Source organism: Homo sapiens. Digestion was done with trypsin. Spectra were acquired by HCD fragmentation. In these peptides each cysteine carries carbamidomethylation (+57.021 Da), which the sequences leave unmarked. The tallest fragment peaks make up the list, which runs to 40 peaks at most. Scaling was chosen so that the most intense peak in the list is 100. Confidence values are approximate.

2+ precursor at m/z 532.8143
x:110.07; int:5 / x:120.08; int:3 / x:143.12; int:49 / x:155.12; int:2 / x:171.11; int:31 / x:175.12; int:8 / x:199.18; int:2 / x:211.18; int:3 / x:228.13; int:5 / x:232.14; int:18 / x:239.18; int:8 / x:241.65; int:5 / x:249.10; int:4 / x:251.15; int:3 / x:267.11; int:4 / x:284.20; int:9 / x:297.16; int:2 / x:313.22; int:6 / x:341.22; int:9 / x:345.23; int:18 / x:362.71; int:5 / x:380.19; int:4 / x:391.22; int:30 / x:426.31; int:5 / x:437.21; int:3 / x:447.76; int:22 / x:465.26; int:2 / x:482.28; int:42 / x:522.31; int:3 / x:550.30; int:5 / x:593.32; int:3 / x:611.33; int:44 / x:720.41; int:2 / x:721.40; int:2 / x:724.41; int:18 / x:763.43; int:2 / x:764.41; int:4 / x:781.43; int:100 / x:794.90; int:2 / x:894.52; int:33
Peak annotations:
175.12  y1 +R
232.14  y2 +G
345.23  y3 +L
482.28  y4 +H
611.33  y5 +Q(deam)
724.41  y6 +L
362.71  y6(2+)
781.43  y7 +G
391.22  y7(2+)
894.52  y8 +L
447.76  y8(2+)
171.11  b2 +GL
284.20  b3 +L
341.22  b4 +G
720.41  b7 +LQ(deam)H
465.26  y4-NH3
764.41  y7-NH3
143.12  a2
313.22  a4
251.15  int(HL)
267.11  int(Q(deam)H)
380.19  int(LQ(deam)H)
437.21  int(GLQ(deam)H)
110.07  imm. H
Interpretation: GLLGLQ(deam)HLGR (secure)
Mods: deamidation on Q6 | Elemental formula: C47H81N15O13 | Mass error: +0.2 ppm | Backbone bonds with an ion: 8 of 9 | Protein match: 8-oxo-dGDP phosphatase NUDT18 (NUDT18, Q6ZVK8) | Location: 253-262 | Species: Homo sapiens | Precursor neutral mass: 1063.614 Da | Residues the ladder does not order: G1-L2